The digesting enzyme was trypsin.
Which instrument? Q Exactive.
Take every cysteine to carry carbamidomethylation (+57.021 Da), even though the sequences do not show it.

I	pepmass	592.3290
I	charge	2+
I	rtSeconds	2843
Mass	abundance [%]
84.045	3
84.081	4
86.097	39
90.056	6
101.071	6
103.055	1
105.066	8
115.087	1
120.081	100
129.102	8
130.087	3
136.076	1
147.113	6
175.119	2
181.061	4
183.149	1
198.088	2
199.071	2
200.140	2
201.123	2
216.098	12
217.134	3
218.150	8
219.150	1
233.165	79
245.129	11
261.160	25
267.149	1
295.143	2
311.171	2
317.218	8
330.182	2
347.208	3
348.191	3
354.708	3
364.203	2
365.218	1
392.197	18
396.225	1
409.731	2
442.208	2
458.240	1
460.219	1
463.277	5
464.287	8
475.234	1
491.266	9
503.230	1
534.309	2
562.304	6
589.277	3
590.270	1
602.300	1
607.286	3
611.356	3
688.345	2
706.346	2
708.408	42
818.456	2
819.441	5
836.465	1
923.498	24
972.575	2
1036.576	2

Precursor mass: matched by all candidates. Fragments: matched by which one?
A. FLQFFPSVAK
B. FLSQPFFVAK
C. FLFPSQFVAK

Answer: B
For the b and y ions, the match counts are 6 for A, 12 for B and 7 for C.

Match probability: 0.99
Fragment annotation:
F immonium	120.081
a2	233.165
y6	708.408
L/I immonium	86.097
b2	261.160
y8	923.498
internal-PFF	392.197
internal-SQ	216.098
internal-PF	245.129
internal-PFFV	491.266
y4	464.287
y2	218.150
y1-H2O	129.102
y3	317.218
Q immonium	101.071
internal-PFFVA	562.304
y1	147.113
y7-NH3	819.441
K-NH3 immonium	84.081
internal-PF-CO	217.134
b3	348.191
Q-NH3 immonium	84.045
y6²⁺	354.708
y1-NH3	130.087
y5	611.356
internal-SQ-H2O	198.088
y9	1036.576
y2-H2O	200.140
y2-NH3	201.123
b3-H2O	330.182
internal-FF	295.143
internal-FF-CO	267.149
internal-SQPF	460.219
y7	836.465
b4-H2O	458.240